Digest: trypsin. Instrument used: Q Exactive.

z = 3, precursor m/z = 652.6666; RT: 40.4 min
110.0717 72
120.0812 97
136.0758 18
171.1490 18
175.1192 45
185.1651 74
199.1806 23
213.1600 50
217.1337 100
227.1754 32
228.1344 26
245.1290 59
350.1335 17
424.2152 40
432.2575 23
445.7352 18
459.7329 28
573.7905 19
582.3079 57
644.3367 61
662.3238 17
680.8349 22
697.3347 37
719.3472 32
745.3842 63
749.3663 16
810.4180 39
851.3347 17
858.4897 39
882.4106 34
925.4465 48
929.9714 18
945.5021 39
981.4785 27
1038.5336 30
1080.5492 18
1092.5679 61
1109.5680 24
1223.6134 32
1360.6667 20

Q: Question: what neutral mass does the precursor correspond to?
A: Subtract 1.00728 from the m/z and multiply the result by 3: 1954.978 Da.

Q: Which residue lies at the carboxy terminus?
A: R (arginine).

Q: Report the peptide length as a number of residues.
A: Peptide length = 16 residues.

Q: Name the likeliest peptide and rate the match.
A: PFITHHNALDIDMYLR (confidence 0.99)

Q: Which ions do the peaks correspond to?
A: 110.0717 (immonium H) | 120.0812 (immonium F) | 136.0758 (immonium Y) | 175.1192 (y(1)+) | 217.1337 (a(2)+) | 245.1290 (b(2)+) | 424.2152 (b(7)++) | 459.7329 (b(8)++) | 573.7905 (b(10)++) | 582.3079 (y(4)+) | 680.8349 (y(11)++) | 697.3347 (y(5)+) | 749.3663 (y(12)++) | 810.4180 (y(6)+) | 925.4465 (y(7)+) | 929.9714 (y(15)++) | 1038.5336 (y(8)+) | 1109.5680 (y(9)+) | 1223.6134 (y(10)+) | 1360.6667 (y(11)+)